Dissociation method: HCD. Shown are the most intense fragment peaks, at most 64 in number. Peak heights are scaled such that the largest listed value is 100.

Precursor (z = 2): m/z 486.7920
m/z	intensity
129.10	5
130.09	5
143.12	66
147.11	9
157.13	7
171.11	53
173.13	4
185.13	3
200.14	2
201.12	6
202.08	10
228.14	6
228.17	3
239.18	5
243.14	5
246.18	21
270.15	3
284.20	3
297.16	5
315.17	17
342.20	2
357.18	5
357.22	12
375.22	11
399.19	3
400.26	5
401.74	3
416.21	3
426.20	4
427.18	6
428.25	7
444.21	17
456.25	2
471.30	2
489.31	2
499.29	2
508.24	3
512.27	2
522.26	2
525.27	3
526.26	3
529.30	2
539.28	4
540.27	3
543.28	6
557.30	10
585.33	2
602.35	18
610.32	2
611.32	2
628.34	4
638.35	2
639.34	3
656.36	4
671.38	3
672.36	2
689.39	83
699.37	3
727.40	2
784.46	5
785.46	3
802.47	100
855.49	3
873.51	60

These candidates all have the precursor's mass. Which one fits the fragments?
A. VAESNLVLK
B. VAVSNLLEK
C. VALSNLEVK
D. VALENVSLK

VALSNLEVK, labeled C. Matching the b and y ions to the spectrum gives 5 for A, 6 for B, 11 for C and 7 for D.

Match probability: 0.99
Ion assignments: 129.10: y1-H2O, 130.09: y1-NH3, 143.12: a2, 147.11: y1, 157.13: AL-CO internal, 171.11: b2, 173.13: LS-CO internal, 185.13: AL internal, 200.14: NL-CO internal, 201.12: LS internal, 202.08: SN internal, 228.14: NL internal, 228.17: y2-H2O, 243.14: LE internal, 246.18: y2, 284.20: b3, 297.16: LSN-H2O internal, 315.17: LSN internal, 342.20: LEV internal, 357.18: NLE internal, 357.22: y3-H2O, 375.22: y3, 401.74: y7++, 428.25: y8-H2O++, 444.21: SNLE internal, 456.25: NLEV internal, 585.33: y5-NH3, 602.35: y5, 671.38: y6-H2O, 672.36: y6-NH3, 689.39: y6, 727.40: b7, 784.46: y7-H2O, 802.47: y7, 855.49: y8-H2O, 873.51: y8